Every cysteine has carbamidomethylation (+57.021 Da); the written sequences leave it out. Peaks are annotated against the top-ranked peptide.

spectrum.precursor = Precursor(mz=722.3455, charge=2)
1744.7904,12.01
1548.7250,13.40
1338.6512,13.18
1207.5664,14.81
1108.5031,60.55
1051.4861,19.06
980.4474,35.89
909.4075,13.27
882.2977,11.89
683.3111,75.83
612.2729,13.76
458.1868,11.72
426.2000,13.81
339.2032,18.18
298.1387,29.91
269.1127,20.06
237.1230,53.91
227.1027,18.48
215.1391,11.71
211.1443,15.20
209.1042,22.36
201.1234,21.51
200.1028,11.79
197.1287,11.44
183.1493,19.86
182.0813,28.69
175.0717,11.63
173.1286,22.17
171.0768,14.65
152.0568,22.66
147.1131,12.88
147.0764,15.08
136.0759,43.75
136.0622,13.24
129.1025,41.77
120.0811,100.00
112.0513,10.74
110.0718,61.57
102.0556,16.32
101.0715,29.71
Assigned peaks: 237.1230 is y2; 612.2729 is b7; 683.3111 is b8; 909.4075 is b10; 980.4474 is b11; 1051.4861 is b12; 1108.5031 is b13; 1207.5664 is b14; 200.1028 is int AAG; 227.1027 is int PE; 298.1387 is int APE; 426.2000 is int PEAAG; 102.0556 is imm. E; 110.0718 is imm. H; 120.0811 is imm. F
Proposed peptide: HSGTSAAAPEAAGVFA
How sure: probable, 90%
Runners-up: n/a
Backbone bonds with an ion: 7 of 15; Protein match: Neuroendocrine convertase 2 (Pcsk2, P21661); Precursor neutral mass: 1442.676 Da; Stretches of unproven order: H1-A7, P9-E10, F15-A16

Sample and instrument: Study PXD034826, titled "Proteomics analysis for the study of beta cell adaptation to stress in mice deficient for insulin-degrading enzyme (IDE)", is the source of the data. Organism(s): Mus musculus. Recorded for this sample: strain: NOD; material: pancreatic islets. Enzymatic digestion was performed using trypsin. Instrument | timsTOF. Note that fragments of known charge are reported as if singly charged.